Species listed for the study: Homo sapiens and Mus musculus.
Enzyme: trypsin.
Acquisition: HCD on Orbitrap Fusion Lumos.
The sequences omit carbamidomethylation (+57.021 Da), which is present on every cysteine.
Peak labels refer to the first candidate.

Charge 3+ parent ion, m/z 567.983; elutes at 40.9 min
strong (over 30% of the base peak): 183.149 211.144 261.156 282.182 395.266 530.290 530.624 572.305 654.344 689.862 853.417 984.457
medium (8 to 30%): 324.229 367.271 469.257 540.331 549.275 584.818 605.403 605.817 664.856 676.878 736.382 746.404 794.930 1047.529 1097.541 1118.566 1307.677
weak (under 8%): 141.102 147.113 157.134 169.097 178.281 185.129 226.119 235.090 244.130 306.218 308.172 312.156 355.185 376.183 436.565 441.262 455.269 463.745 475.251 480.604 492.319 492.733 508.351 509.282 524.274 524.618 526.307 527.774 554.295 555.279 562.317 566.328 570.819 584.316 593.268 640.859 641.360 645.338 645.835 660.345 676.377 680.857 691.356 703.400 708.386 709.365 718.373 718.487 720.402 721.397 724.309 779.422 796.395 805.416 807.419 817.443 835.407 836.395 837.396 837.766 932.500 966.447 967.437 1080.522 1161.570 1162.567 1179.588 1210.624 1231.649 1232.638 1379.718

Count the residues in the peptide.
Residue count: 16.

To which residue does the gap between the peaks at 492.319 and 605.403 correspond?
The distance between the peaks is 113.084, which fits the residue mass of leucine or isoleucine (L/I), 113.084.

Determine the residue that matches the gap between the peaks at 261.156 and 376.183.
That is a gap of 115.027, so it matches aspartate (D) (residue mass 115.027).

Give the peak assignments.
  147.113 y_1
  261.156 y_2
  376.183 y_3
  475.251 y_4
  572.305 y_5
  709.365 y_6
  355.185 y_6²⁺
  796.395 y_7
  853.417 y_8
  984.457 y_9
  492.733 y_9²⁺
  1097.541 y_10
  549.275 y_10²⁺
  1210.624 y_11
  605.817 y_11²⁺
  1307.677 y_12
  654.344 y_12²⁺
  689.862 y_13²⁺
  746.404 y_14²⁺
  794.930 y_15²⁺
  530.290 y_15³⁺
  211.144 b_2
  324.229 b_3
  395.266 b_4
  492.319 b_5
  605.403 b_6
  718.487 b_7
  721.397 b_14²⁺
  244.130 y_2-NH3
  554.295 y_5-H2O
  555.279 y_5-NH3
  691.356 y_6-H2O
  835.407 y_8-H2O
  836.395 y_8-NH3
  966.447 y_9-H2O
  967.437 y_9-NH3
  1080.522 y_10-NH3
  645.338 y_12-H2O²⁺
  645.835 y_12-NH3²⁺
  680.857 y_13-H2O²⁺
  306.218 b_3-H2O
  183.149 a_2
  367.271 a_4
  141.102 int AP-CO
  157.134 int IA-CO
  169.097 int AP
  185.129 int IA
  282.182 int PIA
  312.156 int PVD
  455.269 int PLIM
  530.624 y_15³⁺ iso1

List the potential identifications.
LPIAPLIMGSHPVDNK
Match confidence: very high